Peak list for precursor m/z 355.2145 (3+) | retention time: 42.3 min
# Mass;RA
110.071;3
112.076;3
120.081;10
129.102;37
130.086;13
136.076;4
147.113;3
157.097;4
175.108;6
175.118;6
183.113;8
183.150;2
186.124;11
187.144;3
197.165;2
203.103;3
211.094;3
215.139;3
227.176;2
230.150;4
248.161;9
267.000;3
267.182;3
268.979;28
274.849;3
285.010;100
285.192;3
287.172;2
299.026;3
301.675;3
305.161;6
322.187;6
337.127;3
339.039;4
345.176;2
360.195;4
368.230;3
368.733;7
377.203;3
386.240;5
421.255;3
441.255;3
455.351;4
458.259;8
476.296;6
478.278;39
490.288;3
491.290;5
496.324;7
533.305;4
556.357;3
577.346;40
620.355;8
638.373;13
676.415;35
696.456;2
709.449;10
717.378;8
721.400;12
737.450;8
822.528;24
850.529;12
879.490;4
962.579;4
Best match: TTGKVVGVFR - 99%
PTMs: none | Share of listed intensity explained: 28% | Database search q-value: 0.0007 | Protein's organism: Homo sapiens | Neutral mass: 1062.622 Da | Order not fixed by the main ion series: G3-K4
Labelled peaks:
m/z 175.118: y1
m/z 322.187: y2
m/z 421.255: y3
m/z 478.278: y4
m/z 577.346: y5
m/z 676.415: y6
m/z 962.579: y9
m/z 203.103: b2
m/z 305.161: y2-NH3
m/z 175.108: a2
m/z 285.192: internal GKV
m/z 287.172: internal TGK
m/z 386.240: internal TGKV
m/z 120.081: imm F

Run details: Species of origin: Homo sapiens. Sample conditions: material: primary tumor tissue (colon); clinical group: colorectal adenocarcinoma; extract: HLA class I peptides (W6/32 immunoprecipitation). Protease treatment was omitted before the peptides were measured. Data were collected on Orbitrap Ascend.